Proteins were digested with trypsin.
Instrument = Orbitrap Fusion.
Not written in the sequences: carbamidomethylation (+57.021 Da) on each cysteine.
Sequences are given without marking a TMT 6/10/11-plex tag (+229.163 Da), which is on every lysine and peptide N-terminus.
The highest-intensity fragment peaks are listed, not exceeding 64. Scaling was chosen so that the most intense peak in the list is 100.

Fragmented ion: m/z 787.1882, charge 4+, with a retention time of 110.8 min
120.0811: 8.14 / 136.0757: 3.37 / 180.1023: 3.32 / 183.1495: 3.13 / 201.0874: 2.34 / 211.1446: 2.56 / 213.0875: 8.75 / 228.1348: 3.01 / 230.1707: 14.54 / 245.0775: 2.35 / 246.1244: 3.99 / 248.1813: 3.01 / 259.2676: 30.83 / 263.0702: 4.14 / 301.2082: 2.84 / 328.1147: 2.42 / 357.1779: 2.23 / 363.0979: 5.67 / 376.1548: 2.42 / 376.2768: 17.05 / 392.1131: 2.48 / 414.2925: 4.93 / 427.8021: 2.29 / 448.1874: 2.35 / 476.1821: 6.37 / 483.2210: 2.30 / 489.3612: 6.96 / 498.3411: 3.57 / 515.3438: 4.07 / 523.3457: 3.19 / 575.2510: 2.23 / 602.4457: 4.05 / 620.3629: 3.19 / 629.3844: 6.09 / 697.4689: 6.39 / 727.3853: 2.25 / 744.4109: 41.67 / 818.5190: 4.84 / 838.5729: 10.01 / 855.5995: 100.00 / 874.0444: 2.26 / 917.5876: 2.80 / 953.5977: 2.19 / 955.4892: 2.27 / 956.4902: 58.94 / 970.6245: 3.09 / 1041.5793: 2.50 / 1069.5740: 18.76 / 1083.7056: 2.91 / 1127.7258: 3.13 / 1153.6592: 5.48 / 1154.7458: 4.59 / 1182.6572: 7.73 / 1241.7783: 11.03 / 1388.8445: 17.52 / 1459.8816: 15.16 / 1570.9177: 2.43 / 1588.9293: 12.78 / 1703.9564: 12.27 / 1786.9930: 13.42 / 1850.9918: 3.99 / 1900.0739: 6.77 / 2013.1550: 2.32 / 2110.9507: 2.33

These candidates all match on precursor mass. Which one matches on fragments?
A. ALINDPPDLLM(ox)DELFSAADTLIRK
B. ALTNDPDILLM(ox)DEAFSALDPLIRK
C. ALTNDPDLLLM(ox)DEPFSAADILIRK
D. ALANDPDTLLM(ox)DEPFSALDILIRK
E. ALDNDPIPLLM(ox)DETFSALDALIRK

B

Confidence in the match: 98%
Ion assignments: 855.5995 (y(5)), 956.4902 (b(7)), 744.4109 (b(5)), 1069.5740 (b(8)), 1388.8445 (y(10)), 376.2768 (y(1)), 1459.8816 (y(11)), 230.1707 (whole tag), 1786.9930 (y(14)-CH4SO), 1588.9293 (y(12)), 1703.9564 (y(13)), 1241.7783 (y(9)), 838.5729 (y(5)-NH3), 213.0875 (int. DP), 120.0811 (immonium F), 1182.6572 (b(9)), 1900.0739 (y(15)-CH4SO), 629.3844 (b(4)), 414.2925 (b(2)), 1154.7458 (y(8)), 263.0702 (int. M(ox)D), 515.3438 (b(3)), 1850.9918 (y(14)), 183.1495 (int. PL-CO), 970.6245 (y(6)), 1083.7056 (y(7)), 301.2082 (b(1)), 211.1446 (int. PL), 1041.5793 (a(8)), 392.1131 (int. M(ox)DE), 1570.9177 (y(12)-H2O), 376.1548 (int. LM(ox)D), 328.1147 (int. DPD), 245.0775 (int. DE), 201.0874 (int. EA), 2013.1550 (y(16)-CH4SO), 727.3853 (b(5)-NH3), 953.5977 (y(6)-NH3)